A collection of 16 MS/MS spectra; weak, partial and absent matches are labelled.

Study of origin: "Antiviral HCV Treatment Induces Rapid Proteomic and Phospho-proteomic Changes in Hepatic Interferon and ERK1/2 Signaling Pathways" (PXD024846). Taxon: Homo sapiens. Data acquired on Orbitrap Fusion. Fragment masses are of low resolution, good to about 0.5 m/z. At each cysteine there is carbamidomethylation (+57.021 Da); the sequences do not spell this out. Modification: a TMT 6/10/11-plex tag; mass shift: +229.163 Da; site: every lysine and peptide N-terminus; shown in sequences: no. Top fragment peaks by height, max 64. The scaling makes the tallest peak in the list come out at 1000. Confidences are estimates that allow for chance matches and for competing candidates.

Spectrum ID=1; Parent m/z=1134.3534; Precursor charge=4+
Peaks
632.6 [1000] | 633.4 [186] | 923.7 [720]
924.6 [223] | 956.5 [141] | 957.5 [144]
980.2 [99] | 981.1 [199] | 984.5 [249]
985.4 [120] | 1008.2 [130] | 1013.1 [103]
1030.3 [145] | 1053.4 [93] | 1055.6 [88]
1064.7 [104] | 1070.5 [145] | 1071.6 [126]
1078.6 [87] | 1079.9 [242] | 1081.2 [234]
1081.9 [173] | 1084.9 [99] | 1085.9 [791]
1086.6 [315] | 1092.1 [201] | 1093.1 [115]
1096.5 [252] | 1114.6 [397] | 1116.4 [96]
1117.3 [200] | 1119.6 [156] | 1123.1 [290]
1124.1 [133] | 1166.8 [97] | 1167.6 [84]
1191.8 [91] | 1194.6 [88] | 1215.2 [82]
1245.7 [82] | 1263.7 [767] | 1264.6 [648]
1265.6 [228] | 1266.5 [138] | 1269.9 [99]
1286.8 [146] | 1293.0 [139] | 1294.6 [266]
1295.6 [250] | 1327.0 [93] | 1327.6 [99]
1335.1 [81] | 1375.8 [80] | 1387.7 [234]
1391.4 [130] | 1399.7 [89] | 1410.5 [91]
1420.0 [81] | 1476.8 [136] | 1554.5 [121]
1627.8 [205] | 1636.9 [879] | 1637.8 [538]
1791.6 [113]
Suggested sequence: unknown
Precursor neutral mass: 4533.384 Da

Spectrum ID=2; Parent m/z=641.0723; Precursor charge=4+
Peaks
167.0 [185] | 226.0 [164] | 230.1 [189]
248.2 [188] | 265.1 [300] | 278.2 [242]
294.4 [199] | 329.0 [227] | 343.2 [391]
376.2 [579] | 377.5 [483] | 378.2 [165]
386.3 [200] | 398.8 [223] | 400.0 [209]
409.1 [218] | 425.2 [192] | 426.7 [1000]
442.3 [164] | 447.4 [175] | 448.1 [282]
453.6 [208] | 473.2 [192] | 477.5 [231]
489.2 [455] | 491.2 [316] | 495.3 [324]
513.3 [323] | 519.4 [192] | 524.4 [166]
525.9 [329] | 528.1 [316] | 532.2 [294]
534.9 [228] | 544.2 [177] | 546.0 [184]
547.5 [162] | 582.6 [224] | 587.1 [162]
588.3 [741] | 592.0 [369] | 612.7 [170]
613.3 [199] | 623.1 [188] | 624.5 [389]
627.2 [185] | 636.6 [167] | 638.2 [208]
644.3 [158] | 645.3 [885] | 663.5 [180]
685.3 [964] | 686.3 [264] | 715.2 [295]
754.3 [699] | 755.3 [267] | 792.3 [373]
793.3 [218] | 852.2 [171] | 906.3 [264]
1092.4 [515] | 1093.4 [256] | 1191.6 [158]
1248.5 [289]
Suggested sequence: QSSIFGGADVGFSGGIPS[+79.9663]PDK
How sure: high, 99%
Bond coverage: 12 of 20; Organism: Homo sapiens; Precursor neutral mass: 2560.260 Da
Ion assignments: 376.2 y(1), 491.2 y(2), 588.3 y(3), 755.3 y(4), 852.2 y(5), 426.7 y(5)^2, 532.2 b(3), 645.3 b(4), 792.3 b(5), 906.3 b(7), 1092.4 b(9), 1191.6 b(10), 1248.5 b(11), 624.5 b(11)^2, 473.2 y(2)-18, 754.3 y(5)-98, 534.9 y(9)-98^2, 627.2 b(4)-18, 793.3 b(5) iso1

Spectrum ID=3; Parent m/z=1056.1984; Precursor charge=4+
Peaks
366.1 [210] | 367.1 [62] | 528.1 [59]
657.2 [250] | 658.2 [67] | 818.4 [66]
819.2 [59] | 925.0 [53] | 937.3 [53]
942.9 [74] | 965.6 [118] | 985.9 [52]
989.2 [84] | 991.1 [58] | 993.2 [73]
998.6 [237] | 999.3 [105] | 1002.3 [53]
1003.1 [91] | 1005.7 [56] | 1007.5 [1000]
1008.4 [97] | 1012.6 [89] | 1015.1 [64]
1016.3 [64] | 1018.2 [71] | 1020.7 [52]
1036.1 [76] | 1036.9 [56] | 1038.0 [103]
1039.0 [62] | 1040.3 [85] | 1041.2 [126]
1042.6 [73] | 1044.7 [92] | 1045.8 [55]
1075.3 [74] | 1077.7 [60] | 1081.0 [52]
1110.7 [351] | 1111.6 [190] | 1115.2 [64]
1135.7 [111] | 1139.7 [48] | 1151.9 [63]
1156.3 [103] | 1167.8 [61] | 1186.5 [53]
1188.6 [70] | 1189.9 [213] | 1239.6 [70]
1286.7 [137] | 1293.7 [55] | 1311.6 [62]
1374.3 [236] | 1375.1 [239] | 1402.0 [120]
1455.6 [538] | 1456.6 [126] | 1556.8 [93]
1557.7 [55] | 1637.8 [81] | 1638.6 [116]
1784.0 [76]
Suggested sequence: unassigned
Precursor neutral mass: 4220.764 Da

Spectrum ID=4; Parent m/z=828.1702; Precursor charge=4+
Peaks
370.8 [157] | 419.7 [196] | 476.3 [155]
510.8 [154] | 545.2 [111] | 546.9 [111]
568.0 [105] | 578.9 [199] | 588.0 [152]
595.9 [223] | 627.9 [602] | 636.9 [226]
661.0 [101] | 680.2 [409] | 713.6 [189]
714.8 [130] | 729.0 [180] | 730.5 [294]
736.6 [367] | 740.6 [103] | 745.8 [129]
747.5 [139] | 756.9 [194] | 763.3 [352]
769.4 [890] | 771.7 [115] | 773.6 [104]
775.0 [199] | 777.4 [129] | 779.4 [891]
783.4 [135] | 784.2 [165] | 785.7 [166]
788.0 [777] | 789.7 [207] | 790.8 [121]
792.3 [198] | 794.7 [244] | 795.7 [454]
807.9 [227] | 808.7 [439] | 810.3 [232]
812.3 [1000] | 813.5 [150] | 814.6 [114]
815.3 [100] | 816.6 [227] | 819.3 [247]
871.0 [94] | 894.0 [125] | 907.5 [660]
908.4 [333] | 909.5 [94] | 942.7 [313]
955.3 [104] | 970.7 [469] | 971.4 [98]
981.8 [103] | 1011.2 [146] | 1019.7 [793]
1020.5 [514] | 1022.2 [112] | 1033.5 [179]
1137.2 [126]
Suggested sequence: RLS[+79.9663]GDLSSM[+15.9949]PGPGTLSVRVS[+79.9663]PPQPILSR
How sure: medium, 80%
Alternative assignments: RLS[+79.9663]GDLSSM[+15.9949]PGPGTLS[+79.9663]VRVSPPQPILSR (very low, 10%); RLS[+79.9663]GDLSSM[+15.9949]PGPGT[+79.9663]LSVRVSPPQPILSR (very low, 5%)
Organism: Homo sapiens; Precursor neutral mass: 3308.652 Da
Ion assignments for the leading candidate: 907.5 y(8), 815.3 y(14)^2, 894.0 y(16)^2, 942.7 y(17)^2, 971.4 y(18)^2, 1019.7 y(19)^2, 680.2 y(19)^3, 419.7 b(5)^2, 476.3 b(6)^2, 816.6 y(15)-98^2, 370.8 b(5)-98^2, 588.0 b(9)-98^2, 769.4 b(20)-98^3, 810.3 y(7) or a(5), 908.4 y(8) iso1

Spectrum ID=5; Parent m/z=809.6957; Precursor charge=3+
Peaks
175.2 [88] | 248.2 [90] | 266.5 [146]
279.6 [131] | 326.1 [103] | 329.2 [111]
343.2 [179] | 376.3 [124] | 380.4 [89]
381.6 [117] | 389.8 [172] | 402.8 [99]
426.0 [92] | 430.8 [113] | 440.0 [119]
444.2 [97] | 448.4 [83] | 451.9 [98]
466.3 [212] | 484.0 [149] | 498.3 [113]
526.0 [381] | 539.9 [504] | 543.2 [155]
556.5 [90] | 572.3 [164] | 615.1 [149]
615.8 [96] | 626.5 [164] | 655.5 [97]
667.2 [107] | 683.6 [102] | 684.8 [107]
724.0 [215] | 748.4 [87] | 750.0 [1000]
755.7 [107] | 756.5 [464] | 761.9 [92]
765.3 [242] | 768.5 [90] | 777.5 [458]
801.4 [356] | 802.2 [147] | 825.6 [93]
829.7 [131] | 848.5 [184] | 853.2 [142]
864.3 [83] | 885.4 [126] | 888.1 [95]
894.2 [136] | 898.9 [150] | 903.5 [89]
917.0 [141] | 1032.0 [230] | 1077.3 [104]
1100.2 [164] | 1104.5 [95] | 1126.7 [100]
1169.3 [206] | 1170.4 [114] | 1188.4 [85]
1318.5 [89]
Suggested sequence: RESM[+15.9949]FVFSS[+79.9663]DDEEVTPAR
How sure: medium, 80%
Alternative assignments: RESM[+15.9949]FVFS[+79.9663]SDDEEVTPAR (very low, 15%)
Organism: Homo sapiens; Precursor neutral mass: 2426.065 Da
Ion assignments for the leading candidate: 175.2 y(1), 343.2 y(3), 444.2 y(4), 543.2 y(5), 801.4 y(7), 756.5 b(10)^2, 326.1 y(3)-17, 498.3 b(6)^2 or b(2)-17, 777.5 precursor-98^3

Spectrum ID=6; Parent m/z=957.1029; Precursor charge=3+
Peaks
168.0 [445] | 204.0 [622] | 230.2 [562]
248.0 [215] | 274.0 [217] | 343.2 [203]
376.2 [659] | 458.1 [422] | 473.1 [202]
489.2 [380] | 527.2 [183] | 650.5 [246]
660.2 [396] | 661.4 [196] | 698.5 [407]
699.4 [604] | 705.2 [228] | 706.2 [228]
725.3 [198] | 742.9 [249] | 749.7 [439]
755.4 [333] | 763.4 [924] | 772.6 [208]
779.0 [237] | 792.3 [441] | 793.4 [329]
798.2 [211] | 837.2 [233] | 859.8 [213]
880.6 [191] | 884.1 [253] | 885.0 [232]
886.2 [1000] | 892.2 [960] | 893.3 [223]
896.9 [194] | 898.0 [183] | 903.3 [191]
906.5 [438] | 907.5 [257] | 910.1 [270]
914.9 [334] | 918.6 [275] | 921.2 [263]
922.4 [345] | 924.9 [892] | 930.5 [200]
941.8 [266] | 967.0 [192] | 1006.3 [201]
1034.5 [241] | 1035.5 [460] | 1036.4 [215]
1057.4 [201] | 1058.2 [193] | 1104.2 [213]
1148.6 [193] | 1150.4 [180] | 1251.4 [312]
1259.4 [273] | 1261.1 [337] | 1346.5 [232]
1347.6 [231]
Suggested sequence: LDSDFNIS[+79.9663]SHS[+79.9663]ELENSSELK
How sure: low, 40%
Alternative assignments: LDSDFNISS[+79.9663]HS[+79.9663]ELENSSELK (very low, 35%); LDSDFNIS[+79.9663]S[+79.9663]HSELENSSELK (very low, 20%)
Organism: Homo sapiens; Precursor neutral mass: 2868.287 Da
Ion assignments for the leading candidate: 376.2 y(1), 489.2 y(2), 705.2 y(4), 792.3 y(5), 906.5 y(6), 1035.5 y(7), 1148.6 y(8), 918.6 y(13)^2, 650.5 y(14)^3, 343.2 b(1), 458.1 b(2), 660.2 b(4), 921.2 b(6), 1034.5 b(7), 527.2 b(3)-18, 903.3 b(6)-18, 924.9 precursor-98^3, 661.4 b(4) iso1, 907.5 y(6) iso1, 1036.4 y(7) iso1

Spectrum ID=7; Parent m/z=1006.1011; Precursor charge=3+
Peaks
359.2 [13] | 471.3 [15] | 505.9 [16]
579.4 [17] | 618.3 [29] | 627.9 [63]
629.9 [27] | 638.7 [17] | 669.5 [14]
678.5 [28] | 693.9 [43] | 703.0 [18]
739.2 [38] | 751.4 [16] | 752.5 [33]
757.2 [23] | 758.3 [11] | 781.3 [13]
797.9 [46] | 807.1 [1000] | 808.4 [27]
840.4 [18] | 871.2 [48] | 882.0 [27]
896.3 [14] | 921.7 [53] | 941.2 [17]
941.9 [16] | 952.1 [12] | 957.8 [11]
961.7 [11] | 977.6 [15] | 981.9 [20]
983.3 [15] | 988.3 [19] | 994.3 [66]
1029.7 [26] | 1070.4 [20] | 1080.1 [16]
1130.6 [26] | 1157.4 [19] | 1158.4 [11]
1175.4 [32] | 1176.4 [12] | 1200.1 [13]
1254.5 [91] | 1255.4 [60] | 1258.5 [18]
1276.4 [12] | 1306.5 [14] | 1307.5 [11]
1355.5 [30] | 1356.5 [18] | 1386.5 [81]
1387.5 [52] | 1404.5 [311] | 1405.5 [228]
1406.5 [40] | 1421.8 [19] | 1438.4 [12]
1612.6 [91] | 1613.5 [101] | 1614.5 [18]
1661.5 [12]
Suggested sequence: SS[+79.9663]SSVTTSETQPCTPSSSDYSDLQR
How sure: very low, 35%
Alternative assignments: S[+79.9663]SSSVTTSETQPCTPSSSDYSDLQR (very low, 30%); SSS[+79.9663]SVTTSETQPCTPSSSDYSDLQR (very low, 20%); SSSS[+79.9663]VTTSETQPCTPSSSDYSDLQR (very low, 10%)
Organism: Homo sapiens; Precursor neutral mass: 3015.281 Da
Ion assignments for the leading candidate: 618.3 y(5), 1254.5 y(11), 627.9 y(11)^2, 1355.5 y(12), 678.5 y(12)^2, 1612.6 y(14), 807.1 y(14)^2, 1029.7 y(18)^2, 1130.6 y(20)^2, 757.2 b(5), 1175.4 b(9), 1404.5 b(11), 882.0 b(14)^2, 797.9 y(14)-18^2, 739.2 b(5)-18, 1386.5 b(11)-18, 758.3 b(5) iso1, 1176.4 b(9) iso1, 1255.4 y(11) iso1, 1356.5 y(12) iso1, 1405.5 b(11) iso1, 1613.5 y(14) iso1

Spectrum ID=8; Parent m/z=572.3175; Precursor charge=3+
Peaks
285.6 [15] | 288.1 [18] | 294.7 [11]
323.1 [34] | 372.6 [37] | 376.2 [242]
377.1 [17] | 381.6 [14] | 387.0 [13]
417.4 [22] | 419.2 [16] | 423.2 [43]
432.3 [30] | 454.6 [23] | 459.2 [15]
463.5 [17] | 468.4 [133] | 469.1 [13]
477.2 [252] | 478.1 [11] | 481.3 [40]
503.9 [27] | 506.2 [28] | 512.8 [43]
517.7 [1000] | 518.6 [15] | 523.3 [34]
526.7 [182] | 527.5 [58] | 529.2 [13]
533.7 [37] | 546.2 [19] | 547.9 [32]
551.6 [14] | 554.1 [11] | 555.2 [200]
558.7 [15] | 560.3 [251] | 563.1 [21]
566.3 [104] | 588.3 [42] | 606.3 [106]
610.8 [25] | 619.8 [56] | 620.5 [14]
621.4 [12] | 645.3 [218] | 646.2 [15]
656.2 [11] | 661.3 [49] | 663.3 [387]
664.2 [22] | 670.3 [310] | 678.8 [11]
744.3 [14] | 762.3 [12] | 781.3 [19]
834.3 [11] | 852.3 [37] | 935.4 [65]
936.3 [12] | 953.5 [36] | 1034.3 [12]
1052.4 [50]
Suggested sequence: ALS[+79.9663]VTATVGETK
How sure: medium, 80%
Alternative assignments: ALSVT[+79.9663]ATVGETK (very low, 20%)
Organism: Homo sapiens; Precursor neutral mass: 1713.931 Da
Ion assignments for the leading candidate: 376.2 y(1), 477.2 y(2), 606.3 y(3), 663.3 y(4), 432.3 y(6)^2, 852.3 b(6), 953.5 b(7), 1052.4 b(8), 526.7 b(8)^2, 555.2 b(9)^2, 619.8 b(10)^2, 670.3 b(11)^2, 588.3 y(3)-18, 645.3 y(4)-18, 423.2 y(6)-18^2, 563.1 b(3)-18, 935.4 b(7)-18, 506.2 b(9)-98^2, 610.8 b(10)-18^2, 661.3 b(11)-18^2, 566.3 precursor-18^3, 377.1 y(1) iso1, 478.1 y(2) iso1, 646.2 y(4)-18 iso1, 664.2 y(4) iso1, 936.3 b(7)-18 iso1

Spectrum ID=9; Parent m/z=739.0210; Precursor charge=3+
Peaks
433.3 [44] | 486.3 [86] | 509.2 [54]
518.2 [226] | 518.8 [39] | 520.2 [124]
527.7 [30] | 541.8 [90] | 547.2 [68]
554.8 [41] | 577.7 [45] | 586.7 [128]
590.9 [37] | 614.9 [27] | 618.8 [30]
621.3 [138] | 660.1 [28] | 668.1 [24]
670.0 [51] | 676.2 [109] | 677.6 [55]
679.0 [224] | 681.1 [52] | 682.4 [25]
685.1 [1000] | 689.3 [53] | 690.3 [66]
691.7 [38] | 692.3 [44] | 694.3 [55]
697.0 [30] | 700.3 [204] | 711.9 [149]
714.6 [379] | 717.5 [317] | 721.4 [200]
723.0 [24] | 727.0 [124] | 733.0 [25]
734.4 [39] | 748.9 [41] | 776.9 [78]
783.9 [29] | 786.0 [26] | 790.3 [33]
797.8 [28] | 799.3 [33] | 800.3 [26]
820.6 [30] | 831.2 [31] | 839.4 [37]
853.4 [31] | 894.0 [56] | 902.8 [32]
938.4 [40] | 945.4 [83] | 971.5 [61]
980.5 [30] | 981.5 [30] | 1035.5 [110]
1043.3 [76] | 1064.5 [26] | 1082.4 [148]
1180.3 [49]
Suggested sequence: TFS[+79.9663]EPGDHPGM[+15.9949]LTSGK
How sure: fairly high, 90%
Alternative assignments: T[+79.9663]FSEPGDHPGM[+15.9949]LTSGK (very low, 5%)
Bond coverage: 9 of 15; Organism: Homo sapiens; Precursor neutral mass: 2214.041 Da
Ion assignments for the leading candidate: 433.3 y(2), 520.2 y(3), 621.3 y(4), 734.4 y(5), 938.4 y(7), 1035.5 y(8), 518.2 y(8)^2, 586.7 y(9)^2, 721.4 y(12)^2, 786.0 y(13)^2, 1043.3 b(7), 1180.3 b(8), 797.8 b(12)^2, 894.0 y(15)-98^2, 547.2 b(3)-98, 676.2 b(4)-98, 945.4 b(7)-98, 1082.4 b(8)-98, 541.8 b(8)-98^2, 618.8 b(10)-98^2, 692.3 b(11)-98^2, 748.9 b(12)-98^2, 799.3 b(13)-98^2

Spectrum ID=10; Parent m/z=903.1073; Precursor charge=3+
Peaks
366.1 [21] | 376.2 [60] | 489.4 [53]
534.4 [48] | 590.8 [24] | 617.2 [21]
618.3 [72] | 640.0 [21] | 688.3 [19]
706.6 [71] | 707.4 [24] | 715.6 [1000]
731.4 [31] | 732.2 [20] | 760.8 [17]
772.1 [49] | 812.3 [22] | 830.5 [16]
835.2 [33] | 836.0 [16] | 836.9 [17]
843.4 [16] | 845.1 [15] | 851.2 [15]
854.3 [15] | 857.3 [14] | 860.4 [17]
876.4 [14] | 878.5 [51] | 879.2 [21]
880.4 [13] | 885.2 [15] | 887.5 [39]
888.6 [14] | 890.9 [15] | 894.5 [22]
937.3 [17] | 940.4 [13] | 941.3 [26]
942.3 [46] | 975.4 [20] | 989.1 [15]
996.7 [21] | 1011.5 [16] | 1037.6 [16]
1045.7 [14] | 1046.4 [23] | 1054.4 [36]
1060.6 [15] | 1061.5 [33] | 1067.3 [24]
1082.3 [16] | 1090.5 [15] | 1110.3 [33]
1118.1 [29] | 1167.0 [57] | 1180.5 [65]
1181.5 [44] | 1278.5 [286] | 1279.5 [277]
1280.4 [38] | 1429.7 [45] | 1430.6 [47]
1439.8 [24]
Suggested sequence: CQVAFS[+79.9663]YLPQNDDELELK
How sure: high, 99%
Bond coverage: 7 of 17; Organism: Homo sapiens; Precursor neutral mass: 2706.300 Da
Ion assignments: 376.2 y(1), 489.4 y(2), 618.3 y(3), 731.4 y(4), 366.1 y(4)^2, 1429.7 y(10), 715.6 y(10)^2, 617.2 b(3), 835.2 b(5), 1278.5 b(8), 1067.3 b(7)-98, 1180.5 b(8)-98, 1181.5 b(8)-98 iso1, 1279.5 b(8) iso1, 1430.6 y(10) iso1

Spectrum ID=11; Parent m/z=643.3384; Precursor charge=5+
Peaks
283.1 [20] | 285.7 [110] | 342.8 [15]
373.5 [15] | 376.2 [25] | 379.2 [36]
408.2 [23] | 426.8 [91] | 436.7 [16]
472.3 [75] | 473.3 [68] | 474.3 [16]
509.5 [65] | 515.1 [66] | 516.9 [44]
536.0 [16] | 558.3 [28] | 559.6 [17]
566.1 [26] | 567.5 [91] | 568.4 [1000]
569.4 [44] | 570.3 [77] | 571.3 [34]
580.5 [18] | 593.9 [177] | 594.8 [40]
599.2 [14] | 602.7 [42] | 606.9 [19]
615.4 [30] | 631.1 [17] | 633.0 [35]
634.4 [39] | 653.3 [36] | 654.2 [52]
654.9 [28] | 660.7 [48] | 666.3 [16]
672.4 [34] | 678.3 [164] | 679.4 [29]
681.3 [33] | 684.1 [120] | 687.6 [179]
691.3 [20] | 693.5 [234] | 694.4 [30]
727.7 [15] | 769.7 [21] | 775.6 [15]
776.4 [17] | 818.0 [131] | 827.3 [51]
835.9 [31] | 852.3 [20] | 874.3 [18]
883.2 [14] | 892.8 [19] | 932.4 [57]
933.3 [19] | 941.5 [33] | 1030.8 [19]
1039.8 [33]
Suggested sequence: no reliable match
Precursor neutral mass: 3211.656 Da

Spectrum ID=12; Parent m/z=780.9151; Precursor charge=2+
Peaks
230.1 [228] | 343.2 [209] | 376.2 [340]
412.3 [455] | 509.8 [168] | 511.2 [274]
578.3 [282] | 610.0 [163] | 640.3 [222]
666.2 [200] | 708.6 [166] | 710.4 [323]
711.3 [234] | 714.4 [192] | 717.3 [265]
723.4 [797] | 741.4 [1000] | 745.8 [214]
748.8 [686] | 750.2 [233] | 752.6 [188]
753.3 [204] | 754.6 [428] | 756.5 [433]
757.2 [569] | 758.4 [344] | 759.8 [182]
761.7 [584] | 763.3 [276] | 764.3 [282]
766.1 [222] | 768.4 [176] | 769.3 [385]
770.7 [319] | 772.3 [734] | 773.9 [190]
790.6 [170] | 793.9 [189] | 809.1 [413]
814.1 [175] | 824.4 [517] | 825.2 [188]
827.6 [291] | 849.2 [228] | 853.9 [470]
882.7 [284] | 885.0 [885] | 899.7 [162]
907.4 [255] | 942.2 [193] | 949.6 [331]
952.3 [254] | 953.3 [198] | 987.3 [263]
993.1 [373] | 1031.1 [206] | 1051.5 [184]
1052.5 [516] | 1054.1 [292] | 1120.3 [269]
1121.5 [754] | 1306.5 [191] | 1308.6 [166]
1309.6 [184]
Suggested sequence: unidentified
Precursor neutral mass: 1559.816 Da

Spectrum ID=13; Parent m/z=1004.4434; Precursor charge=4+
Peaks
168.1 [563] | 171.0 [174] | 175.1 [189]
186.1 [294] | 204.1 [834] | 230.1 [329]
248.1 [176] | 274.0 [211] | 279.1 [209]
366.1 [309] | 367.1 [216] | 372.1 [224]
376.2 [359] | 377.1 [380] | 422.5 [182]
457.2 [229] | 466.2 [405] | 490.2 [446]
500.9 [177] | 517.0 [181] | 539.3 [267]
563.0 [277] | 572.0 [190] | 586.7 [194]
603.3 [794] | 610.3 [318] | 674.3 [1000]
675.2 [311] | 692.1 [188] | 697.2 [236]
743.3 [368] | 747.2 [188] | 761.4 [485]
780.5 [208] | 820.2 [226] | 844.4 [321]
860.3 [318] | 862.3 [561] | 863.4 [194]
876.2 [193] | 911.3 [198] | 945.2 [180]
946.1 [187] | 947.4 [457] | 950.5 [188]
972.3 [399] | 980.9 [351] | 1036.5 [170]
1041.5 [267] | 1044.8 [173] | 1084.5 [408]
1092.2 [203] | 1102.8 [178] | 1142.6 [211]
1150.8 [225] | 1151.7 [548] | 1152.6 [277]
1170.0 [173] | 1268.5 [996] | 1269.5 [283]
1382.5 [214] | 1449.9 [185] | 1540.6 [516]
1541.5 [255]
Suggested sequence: M[+15.9949]LLASTSSCAS[+79.9663]DDFDQASYVGTNPSHSLLAGESDR
How sure: low, 40%
Alternative assignments: M[+15.9949]LLASTS[+79.9663]SCASDDFDQASYVGTNPSHSLLAGESDR (very low, 30%); M[+15.9949]LLASTSS[+79.9663]CASDDFDQASYVGTNPSHSLLAGESDR (very low, 15%)
Organism: Homo sapiens; Precursor neutral mass: 4013.744 Da
Ion assignments for the leading candidate: 175.1 y(1), 563.0 y(5), 747.2 y(7), 860.3 y(8), 947.4 y(9), 1084.5 y(10), 586.7 y(11)^2, 1268.5 y(12), 1382.5 y(13), 1540.6 y(15), 980.9 y(19)^2, 1044.8 y(20)^2, 697.2 y(20)^3, 1102.8 y(21)^2, 490.2 b(2), 603.3 b(3), 674.3 b(4), 761.4 b(5), 862.3 b(6), 1036.5 b(8), 743.3 b(5)-18, 844.4 b(6)-18, 377.1 b(1) or y(3), 675.2 b(4) iso1, 863.4 b(6) iso1, 1269.5 y(12) iso1, 1541.5 y(15) iso1

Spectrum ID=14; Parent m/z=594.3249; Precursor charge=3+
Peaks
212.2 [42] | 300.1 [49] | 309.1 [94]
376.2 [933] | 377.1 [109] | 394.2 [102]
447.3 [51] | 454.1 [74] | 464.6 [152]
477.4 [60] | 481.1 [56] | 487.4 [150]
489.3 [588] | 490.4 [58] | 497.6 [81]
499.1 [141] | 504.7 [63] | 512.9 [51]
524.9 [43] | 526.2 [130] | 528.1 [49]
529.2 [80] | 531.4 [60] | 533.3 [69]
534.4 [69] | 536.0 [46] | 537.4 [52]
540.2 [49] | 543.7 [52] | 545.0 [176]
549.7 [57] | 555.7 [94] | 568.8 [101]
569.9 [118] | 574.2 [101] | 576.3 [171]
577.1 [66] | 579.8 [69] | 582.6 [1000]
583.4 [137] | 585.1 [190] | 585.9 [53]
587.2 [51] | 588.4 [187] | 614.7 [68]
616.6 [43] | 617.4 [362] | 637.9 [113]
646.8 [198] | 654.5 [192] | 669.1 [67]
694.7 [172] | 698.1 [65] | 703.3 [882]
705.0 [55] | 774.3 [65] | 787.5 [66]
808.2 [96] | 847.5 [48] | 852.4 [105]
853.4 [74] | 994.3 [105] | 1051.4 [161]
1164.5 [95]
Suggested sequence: SS[+79.9663]LPNGEGLQLK
How sure: medium, 75%
Alternative assignments: S[+79.9663]SLPNGEGLQLK (very low, 25%)
Organism: Homo sapiens; Precursor neutral mass: 1779.953 Da
Ion assignments for the leading candidate: 376.2 y(1), 489.3 y(2), 617.4 y(3), 309.1 y(3)^2, 787.5 y(5), 394.2 y(5)^2, 487.4 y(7)^2, 808.2 b(5), 994.3 b(7), 497.6 b(7)^2, 1051.4 b(8), 526.2 b(8)^2, 1164.5 b(9), 582.6 b(9)^2, 646.8 b(10)^2, 703.3 b(11)^2, 499.1 b(3)-98, 477.4 b(8)-98^2, 637.9 b(10)-18^2, 654.5 b(11)-98^2, 574.2 b(9)-18^2 or b(9)-17^2, 588.4 precursor-18^3, 377.1 y(1) iso1, 490.4 y(2) iso1

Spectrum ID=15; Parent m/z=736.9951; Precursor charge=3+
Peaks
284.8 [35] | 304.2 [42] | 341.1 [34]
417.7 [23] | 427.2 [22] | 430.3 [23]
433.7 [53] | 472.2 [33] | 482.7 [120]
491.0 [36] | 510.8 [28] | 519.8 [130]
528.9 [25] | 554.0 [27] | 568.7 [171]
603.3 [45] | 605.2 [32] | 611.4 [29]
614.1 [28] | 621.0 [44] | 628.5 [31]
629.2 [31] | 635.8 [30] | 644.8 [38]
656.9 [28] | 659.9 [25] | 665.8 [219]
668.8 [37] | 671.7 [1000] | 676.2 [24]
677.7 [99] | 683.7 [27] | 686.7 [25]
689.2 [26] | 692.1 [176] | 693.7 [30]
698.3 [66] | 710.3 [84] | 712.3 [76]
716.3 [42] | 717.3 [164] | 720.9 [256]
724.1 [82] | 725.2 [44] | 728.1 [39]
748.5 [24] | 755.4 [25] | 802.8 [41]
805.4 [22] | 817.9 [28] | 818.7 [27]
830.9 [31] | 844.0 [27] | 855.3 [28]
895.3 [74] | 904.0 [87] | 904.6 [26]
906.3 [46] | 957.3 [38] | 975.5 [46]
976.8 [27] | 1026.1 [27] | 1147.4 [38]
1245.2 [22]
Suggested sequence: RLS[+79.9663]LGQGDS[+79.9663]TEAATEER
How sure: high, 98%
Bond coverage: 7 of 16; Organism: Homo sapiens; Precursor neutral mass: 2207.963 Da
Ion assignments: 304.2 y(2), 605.2 y(5), 676.2 y(6), 805.4 y(7), 906.3 y(8), 482.7 b(6)^2, 568.7 b(8)^2, 975.5 y(9)-98, 1147.4 y(11)-98, 284.8 b(3)-98^2, 519.8 b(8)-98^2, 603.3 b(9)-98^2, 904.6 b(15)-98^2

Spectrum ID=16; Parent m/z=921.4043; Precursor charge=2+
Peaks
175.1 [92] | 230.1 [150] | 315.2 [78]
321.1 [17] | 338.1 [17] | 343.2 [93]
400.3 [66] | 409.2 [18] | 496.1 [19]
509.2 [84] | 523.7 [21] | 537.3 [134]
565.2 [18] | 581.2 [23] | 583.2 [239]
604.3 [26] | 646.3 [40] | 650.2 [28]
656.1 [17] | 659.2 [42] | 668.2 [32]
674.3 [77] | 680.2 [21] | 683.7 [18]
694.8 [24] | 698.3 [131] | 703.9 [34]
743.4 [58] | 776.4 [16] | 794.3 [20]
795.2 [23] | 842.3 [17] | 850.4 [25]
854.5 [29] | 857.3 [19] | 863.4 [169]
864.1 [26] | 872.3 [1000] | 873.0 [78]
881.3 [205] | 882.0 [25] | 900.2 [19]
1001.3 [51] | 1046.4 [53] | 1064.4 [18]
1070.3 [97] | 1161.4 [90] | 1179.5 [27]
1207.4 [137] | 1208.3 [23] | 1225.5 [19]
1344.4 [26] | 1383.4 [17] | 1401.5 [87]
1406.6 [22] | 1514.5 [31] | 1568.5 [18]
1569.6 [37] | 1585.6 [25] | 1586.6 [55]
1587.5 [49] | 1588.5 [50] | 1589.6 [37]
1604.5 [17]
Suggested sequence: IGHHS[+79.9663]TSDDSSAYR
How sure: fairly high, 90%
Alternative assignments: IGHHSTS[+79.9663]DDSSAYR (very low, 5%)
Bond coverage: 11 of 13; Organism: Homo sapiens; Precursor neutral mass: 1840.794 Da
Ion assignments for the leading candidate: 175.1 y(1), 338.1 y(2), 409.2 y(3), 496.1 y(4), 583.2 y(5), 698.3 y(6), 1001.3 y(9), 343.2 b(1), 400.3 b(2), 537.3 b(3), 674.3 b(4), 321.1 y(2)-17, 680.2 y(6)-18, 1070.3 y(10)-98, 1207.4 y(11)-98, 604.3 y(11)-98^2, 1344.4 y(12)-98, 1401.5 y(13)-98, 743.4 b(5)-98, 1046.4 b(8)-98, 523.7 b(8)-98^2, 1161.4 b(9)-98, 581.2 b(9)-98^2, 668.2 b(11)-98^2, 1406.6 b(12)-98, 703.9 b(12)-98^2, 1569.6 b(13)-98, 315.2 a(1), 509.2 a(3), 646.3 a(4), 872.3 precursor-98^2, 1208.3 y(11)-98 iso1